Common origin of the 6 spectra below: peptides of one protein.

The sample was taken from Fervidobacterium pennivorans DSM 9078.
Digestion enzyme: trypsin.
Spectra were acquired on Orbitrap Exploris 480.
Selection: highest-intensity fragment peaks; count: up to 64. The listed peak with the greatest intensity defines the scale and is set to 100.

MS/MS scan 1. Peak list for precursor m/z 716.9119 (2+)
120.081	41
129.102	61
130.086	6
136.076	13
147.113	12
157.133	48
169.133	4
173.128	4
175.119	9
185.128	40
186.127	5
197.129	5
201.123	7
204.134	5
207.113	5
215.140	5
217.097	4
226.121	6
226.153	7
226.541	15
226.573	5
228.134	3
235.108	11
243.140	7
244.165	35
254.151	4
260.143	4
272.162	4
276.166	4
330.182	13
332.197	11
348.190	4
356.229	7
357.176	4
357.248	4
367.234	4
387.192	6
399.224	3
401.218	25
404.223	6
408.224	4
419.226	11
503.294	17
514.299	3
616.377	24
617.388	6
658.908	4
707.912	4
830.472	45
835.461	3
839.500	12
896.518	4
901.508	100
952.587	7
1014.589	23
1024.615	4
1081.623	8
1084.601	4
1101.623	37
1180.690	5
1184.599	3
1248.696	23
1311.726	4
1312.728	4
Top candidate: AIFSIADVIVQTR
Estimated probability: 0.99
Matched peaks:
120.081	41	immonium F
129.102	61	n/a
130.086	6	n/a
136.076	13	n/a
147.113	12	n/a
157.133	48	a2
169.133	4	n/a
173.128	4	internal SI-CO
175.119	9	y1
185.128	40	b2
186.127	5	n/a
197.129	5	n/a
201.123	7	internal SI
204.134	5	n/a
207.113	5	internal FS-CO
215.140	5	n/a
217.097	4	internal FS-H2O
226.121	6	n/a
226.153	7	n/a
226.541	15	n/a
226.573	5	n/a
228.134	3	internal VQ
235.108	11	internal FS
243.140	7	n/a
244.165	35	n/a
254.151	4	internal SIA-H2O
260.143	4	n/a
272.162	4	internal SIA
276.166	4	y2
330.182	13	internal IFS-H2O
332.197	11	b3
348.190	4	internal IFS
356.229	7	n/a
357.176	4	n/a
357.248	4	n/a
367.234	4	n/a
387.192	6	n/a
399.224	3	internal IADV
401.218	25	b4-H2O
404.223	6	y3
408.224	4	n/a
419.226	11	b4
503.294	17	y4
514.299	3	b5-H2O
616.377	24	y5
617.388	6	n/a
658.908	4	n/a
707.912	4	precursor-H2O(2+)
830.472	45	y7
835.461	3	n/a
839.500	12	n/a
896.518	4	n/a
901.508	100	y8
952.587	7	n/a
1014.589	23	y9
1024.615	4	n/a
1081.623	8	n/a
1084.601	4	y10-NH3
1101.623	37	y10
1180.690	5	n/a
1184.599	3	n/a
1248.696	23	y11
1311.726	4	n/a
1312.728	4	n/a

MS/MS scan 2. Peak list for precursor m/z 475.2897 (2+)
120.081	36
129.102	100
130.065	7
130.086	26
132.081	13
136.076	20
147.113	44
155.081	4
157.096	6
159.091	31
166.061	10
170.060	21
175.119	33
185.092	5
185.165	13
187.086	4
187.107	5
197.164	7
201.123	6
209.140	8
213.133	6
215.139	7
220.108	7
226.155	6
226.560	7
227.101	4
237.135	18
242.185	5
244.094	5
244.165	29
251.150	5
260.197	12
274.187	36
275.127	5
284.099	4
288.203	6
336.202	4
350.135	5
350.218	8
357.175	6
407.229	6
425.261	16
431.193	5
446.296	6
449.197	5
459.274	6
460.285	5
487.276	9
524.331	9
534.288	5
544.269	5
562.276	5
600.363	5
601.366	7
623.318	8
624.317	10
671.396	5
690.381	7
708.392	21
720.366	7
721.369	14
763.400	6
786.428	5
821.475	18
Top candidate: KLFDSVIK
Estimated probability: 0.99
Matched peaks:
120.081	36	immonium F
129.102	100	y1-H2O
130.065	7	n/a
130.086	26	y1-NH3
132.081	13	n/a
136.076	20	n/a
147.113	44	y1
155.081	4	n/a
157.096	6	n/a
159.091	31	n/a
166.061	10	n/a
170.060	21	n/a
175.119	33	n/a
185.092	5	n/a
185.165	13	n/a
187.086	4	n/a
187.107	5	n/a
197.164	7	n/a
201.123	6	n/a
209.140	8	n/a
213.133	6	n/a
215.139	7	y4-NH3(2+)
220.108	7	n/a
226.155	6	n/a
226.560	7	n/a
227.101	4	n/a
237.135	18	n/a
242.185	5	b2
244.094	5	n/a
244.165	29	n/a
251.150	5	n/a
260.197	12	y2
274.187	36	n/a
275.127	5	n/a
284.099	4	n/a
288.203	6	n/a
336.202	4	n/a
350.135	5	internal FDS
350.218	8	n/a
357.175	6	n/a
407.229	6	n/a
425.261	16	n/a
431.193	5	n/a
446.296	6	y4
449.197	5	n/a
459.274	6	n/a
460.285	5	n/a
487.276	9	n/a
524.331	9	n/a
534.288	5	n/a
544.269	5	n/a
562.276	5	n/a
600.363	5	n/a
601.366	7	n/a
623.318	8	n/a
624.317	10	n/a
671.396	5	n/a
690.381	7	b6
708.392	21	y6
720.366	7	n/a
721.369	14	n/a
763.400	6	n/a
786.428	5	n/a
821.475	18	y7

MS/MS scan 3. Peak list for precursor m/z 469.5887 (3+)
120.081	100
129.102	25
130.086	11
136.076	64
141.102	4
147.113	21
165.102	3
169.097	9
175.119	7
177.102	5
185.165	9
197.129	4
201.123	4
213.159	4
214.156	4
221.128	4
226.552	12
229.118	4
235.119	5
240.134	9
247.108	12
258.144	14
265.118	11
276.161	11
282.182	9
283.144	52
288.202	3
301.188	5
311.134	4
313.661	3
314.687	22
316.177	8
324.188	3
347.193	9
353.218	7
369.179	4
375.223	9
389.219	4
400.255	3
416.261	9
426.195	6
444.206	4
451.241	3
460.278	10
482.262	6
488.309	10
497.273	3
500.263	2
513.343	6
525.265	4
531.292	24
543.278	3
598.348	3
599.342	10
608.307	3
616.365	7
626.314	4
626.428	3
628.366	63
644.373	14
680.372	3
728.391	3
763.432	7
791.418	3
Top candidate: EKADVTFQIVEK
Estimated probability: 0.99
Matched peaks:
120.081	100	immonium F
129.102	25	y1-H2O
130.086	11	y1-NH3
136.076	64	n/a
141.102	4	n/a
147.113	21	y1
165.102	3	n/a
169.097	9	n/a
175.119	7	n/a
177.102	5	n/a
185.165	9	n/a
197.129	4	n/a
201.123	4	n/a
213.159	4	n/a
214.156	4	n/a
221.128	4	n/a
226.552	12	n/a
229.118	4	n/a
235.119	5	n/a
240.134	9	b2-H2O
247.108	12	n/a
258.144	14	b2
265.118	11	n/a
276.161	11	n/a
282.182	9	n/a
283.144	52	n/a
288.202	3	n/a
301.188	5	a3
311.134	4	n/a
313.661	3	b6-H2O(2+)
314.687	22	n/a
316.177	8	n/a
324.188	3	n/a
347.193	9	n/a
353.218	7	n/a
369.179	4	n/a
375.223	9	y3
389.219	4	internal FQI
400.255	3	n/a
416.261	9	n/a
426.195	6	b4-H2O
444.206	4	b4
451.241	3	n/a
460.278	10	n/a
482.262	6	n/a
488.309	10	y4
497.273	3	n/a
500.263	2	n/a
513.343	6	n/a
525.265	4	b5-H2O
531.292	24	n/a
543.278	3	b5
598.348	3	y5-H2O
599.342	10	y5-NH3
608.307	3	n/a
616.365	7	y5
626.314	4	b6-H2O
626.428	3	n/a
628.366	63	n/a
644.373	14	n/a
680.372	3	n/a
728.391	3	n/a
763.432	7	y6
791.418	3	n/a

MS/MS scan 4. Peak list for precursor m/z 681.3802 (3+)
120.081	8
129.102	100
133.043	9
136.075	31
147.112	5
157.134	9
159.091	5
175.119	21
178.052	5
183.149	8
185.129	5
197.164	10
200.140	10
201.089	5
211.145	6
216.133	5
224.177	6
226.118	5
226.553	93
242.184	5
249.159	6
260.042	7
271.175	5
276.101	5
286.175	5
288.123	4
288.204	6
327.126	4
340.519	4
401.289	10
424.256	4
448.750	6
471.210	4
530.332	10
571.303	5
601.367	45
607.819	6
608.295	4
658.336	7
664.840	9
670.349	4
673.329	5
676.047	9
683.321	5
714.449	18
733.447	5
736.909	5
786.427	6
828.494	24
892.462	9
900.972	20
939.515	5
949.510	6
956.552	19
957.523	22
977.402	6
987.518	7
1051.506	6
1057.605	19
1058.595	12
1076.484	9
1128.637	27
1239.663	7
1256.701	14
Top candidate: KLAEESKQATQNIAEILR
Estimated probability: 0.99
Matched peaks:
120.081	8	n/a
129.102	100	n/a
133.043	9	n/a
136.075	31	n/a
147.112	5	n/a
157.134	9	internal LA-CO
159.091	5	n/a
175.119	21	y1
178.052	5	n/a
183.149	8	n/a
185.129	5	internal LA
197.164	10	n/a
200.140	10	n/a
201.089	5	internal AE
211.145	6	n/a
216.133	5	internal SK
224.177	6	b2-H2O
226.118	5	n/a
226.553	93	n/a
242.184	5	b2
249.159	6	n/a
260.042	7	n/a
271.175	5	y2-NH3
276.101	5	n/a
286.175	5	n/a
288.123	4	n/a
288.204	6	y2
327.126	4	n/a
340.519	4	n/a
401.289	10	y3
424.256	4	b4-H2O
448.750	6	b8-H2O(2+)
471.210	4	n/a
530.332	10	y4
571.303	5	b5
601.367	45	y5
607.819	6	b11(2+)
608.295	4	n/a
658.336	7	b6
664.840	9	b12(2+)
670.349	4	n/a
673.329	5	n/a
676.047	9	n/a
683.321	5	n/a
714.449	18	y6
733.447	5	n/a
736.909	5	n/a
786.427	6	b7
828.494	24	y7
892.462	9	y16-NH3(2+)
900.972	20	y16(2+)
939.515	5	y8-NH3
949.510	6	n/a
956.552	19	y8
957.523	22	y17(2+)
977.402	6	n/a
987.518	7	n/a
1051.506	6	n/a
1057.605	19	y9
1058.595	12	n/a
1076.484	9	n/a
1128.637	27	y10
1239.663	7	y11-NH3
1256.701	14	y11

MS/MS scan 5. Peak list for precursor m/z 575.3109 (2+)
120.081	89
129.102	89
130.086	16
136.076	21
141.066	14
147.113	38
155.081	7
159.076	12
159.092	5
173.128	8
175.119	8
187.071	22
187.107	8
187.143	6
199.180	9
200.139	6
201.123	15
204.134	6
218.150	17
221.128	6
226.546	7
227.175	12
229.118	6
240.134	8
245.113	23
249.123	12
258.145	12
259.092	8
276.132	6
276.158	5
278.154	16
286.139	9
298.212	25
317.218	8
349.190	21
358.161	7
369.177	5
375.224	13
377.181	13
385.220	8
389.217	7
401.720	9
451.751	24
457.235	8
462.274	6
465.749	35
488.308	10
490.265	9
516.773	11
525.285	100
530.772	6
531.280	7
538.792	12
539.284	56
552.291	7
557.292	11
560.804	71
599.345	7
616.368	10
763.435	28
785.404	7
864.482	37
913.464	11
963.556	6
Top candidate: ADVTFQIVEK
Estimated probability: 0.99
Matched peaks:
120.081	89	immonium F
129.102	89	y1-H2O
130.086	16	y1-NH3
136.076	21	n/a
141.066	14	n/a
147.113	38	y1
155.081	7	n/a
159.076	12	a2
159.092	5	n/a
173.128	8	n/a
175.119	8	n/a
187.071	22	b2
187.107	8	n/a
187.143	6	n/a
199.180	9	n/a
200.139	6	n/a
201.123	15	n/a
204.134	6	n/a
218.150	17	n/a
221.128	6	n/a
226.546	7	n/a
227.175	12	n/a
229.118	6	n/a
240.134	8	n/a
245.113	23	n/a
249.123	12	n/a
258.145	12	a3
259.092	8	n/a
276.132	6	n/a
276.158	5	y2
278.154	16	n/a
286.139	9	b3
298.212	25	n/a
317.218	8	n/a
349.190	21	n/a
358.161	7	n/a
369.177	5	b4-H2O
375.224	13	y3
377.181	13	internal TFQ
385.220	8	n/a
389.217	7	internal FQI
401.720	9	n/a
451.751	24	n/a
457.235	8	n/a
462.274	6	n/a
465.749	35	n/a
488.308	10	y4
490.265	9	internal TFQI
516.773	11	n/a
525.285	100	n/a
530.772	6	n/a
531.280	7	y9-NH3(2+)
538.792	12	n/a
539.284	56	n/a
552.291	7	n/a
557.292	11	n/a
560.804	71	n/a
599.345	7	y5-NH3
616.368	10	y5
763.435	28	y6
785.404	7	n/a
864.482	37	y7
913.464	11	n/a
963.556	6	y8

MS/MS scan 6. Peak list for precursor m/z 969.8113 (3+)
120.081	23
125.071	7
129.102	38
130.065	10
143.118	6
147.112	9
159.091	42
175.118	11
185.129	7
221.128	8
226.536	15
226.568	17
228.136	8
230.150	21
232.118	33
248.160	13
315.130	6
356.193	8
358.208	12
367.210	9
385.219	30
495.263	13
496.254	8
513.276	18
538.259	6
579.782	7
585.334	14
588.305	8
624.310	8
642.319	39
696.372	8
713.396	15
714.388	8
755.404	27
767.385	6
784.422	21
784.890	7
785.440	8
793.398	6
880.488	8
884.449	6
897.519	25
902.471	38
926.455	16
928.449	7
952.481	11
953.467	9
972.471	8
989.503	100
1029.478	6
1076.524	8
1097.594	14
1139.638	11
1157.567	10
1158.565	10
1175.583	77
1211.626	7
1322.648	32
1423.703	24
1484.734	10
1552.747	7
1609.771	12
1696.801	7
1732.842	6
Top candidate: TKQNLQALAENSGETFWSFIEQHTK
Estimated probability: 0.99
Matched peaks:
120.081	23	immonium F
125.071	7	n/a
129.102	38	y1-H2O
130.065	10	n/a
143.118	6	n/a
147.112	9	y1
159.091	42	immonium W
175.118	11	n/a
185.129	7	internal AL
221.128	8	n/a
226.536	15	n/a
226.568	17	n/a
228.136	8	internal NL
230.150	21	b2
232.118	33	n/a
248.160	13	y2
315.130	6	internal AEN
356.193	8	internal QNL
358.208	12	b3
367.210	9	y3-H2O
385.219	30	y3
495.263	13	y8(2+)
496.254	8	y4-NH3
513.276	18	y4
538.259	6	n/a
579.782	7	y9-NH3(2+)
585.334	14	b5
588.305	8	n/a
624.310	8	y5-H2O
642.319	39	y5
696.372	8	b6-NH3
713.396	15	b6
714.388	8	n/a
755.404	27	y6
767.385	6	n/a
784.422	21	b7
784.890	7	b15-NH3(2+)
785.440	8	n/a
793.398	6	b15(2+)
880.488	8	b8-NH3
884.449	6	y7-H2O
897.519	25	b8
902.471	38	y7
926.455	16	n/a
928.449	7	n/a
952.481	11	n/a
953.467	9	n/a
972.471	8	y8-NH3
989.503	100	y8
1029.478	6	n/a
1076.524	8	n/a
1097.594	14	b10
1139.638	11	n/a
1157.567	10	y9-H2O
1158.565	10	y9-NH3
1175.583	77	y9
1211.626	7	b11
1322.648	32	y10
1423.703	24	y11
1484.734	10	b14
1552.747	7	y12
1609.771	12	y13
1696.801	7	y14
1732.842	6	b16

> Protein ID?
Methyl-accepting chemotaxis protein (Ferpe_0218, H9UA26).

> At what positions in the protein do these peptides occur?
TKQNLQALAENSGETFWSFIEQHTK (40-64), KLFDSVIK (91-98), AIFSIADVIVQTR (445-457), EKADVTFQIVEK (458-469), ADVTFQIVEK (460-469), KLAEESKQATQNIAEILR (521-538).

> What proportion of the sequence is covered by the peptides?
11% of the protein: 76 of 661 residues.